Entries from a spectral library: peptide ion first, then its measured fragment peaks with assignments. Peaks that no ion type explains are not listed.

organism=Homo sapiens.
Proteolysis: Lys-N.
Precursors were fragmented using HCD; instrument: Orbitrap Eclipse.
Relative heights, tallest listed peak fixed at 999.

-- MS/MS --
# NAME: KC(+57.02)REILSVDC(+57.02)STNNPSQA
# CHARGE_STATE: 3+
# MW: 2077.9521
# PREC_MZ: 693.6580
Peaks
mz 133.043 intens 76 C(cam) immonium
mz 157.097 intens 144 internal-PS-CO
mz 167.081 intens 178 internal-PS-H2O
mz 185.092 intens 199 internal-PS
mz 200.102 intens 667 y(2)-H2O
mz 201.086 intens 563 y(2)-NH3
mz 216.097 intens 148 internal-TN
mz 218.113 intens 455 y(2)
mz 229.094 intens 94 internal-NN
mz 276.066 intens 88 internal-DC(+57.02)
mz 288.120 intens 119 y(3)-NH3
mz 295.140 intens 259 internal-PSQ-H2O
mz 305.146 intens 101 y(3)
mz 313.150 intens 254 internal-PSQ
mz 385.171 intens 211 y(4)-NH3
mz 400.727 intens 87 b(6)++
mz 402.197 intens 440 y(4)
mz 444.240 intens 111 b(7)++
mz 493.774 intens 123 b(8)++
mz 551.290 intens 330 b(9)++
mz 631.299 intens 180 b(10)++
mz 665.814 intens 94 b(11)-H2O++
mz 674.825 intens 138 b(11)++
mz 687.362 intens 210 b(5)
mz 716.339 intens 213 b(12)-H2O++
mz 725.344 intens 174 b(12)++
mz 725.840 intens 196 b(12)++ 13C
mz 773.356 intens 185 b(13)-H2O++
mz 773.859 intens 200 b(13)-NH3++
mz 782.368 intens 560 b(13)++
mz 800.447 intens 299 b(6)
mz 830.379 intens 96 b(14)-H2O++
mz 830.876 intens 532 b(14)-NH3++
mz 839.385 intens 999 b(14)++
mz 869.460 intens 99 b(7)-H2O
mz 887.475 intens 199 b(7)
mz 922.419 intens 141 b(16)-H2O++
mz 922.926 intens 182 b(16)-NH3++
mz 931.417 intens 84 b(16)++
mz 958.550 intens 94 a(8)
mz 986.550 intens 231 b(8)
mz 1101.570 intens 396 b(9)
Posterior probability: 99%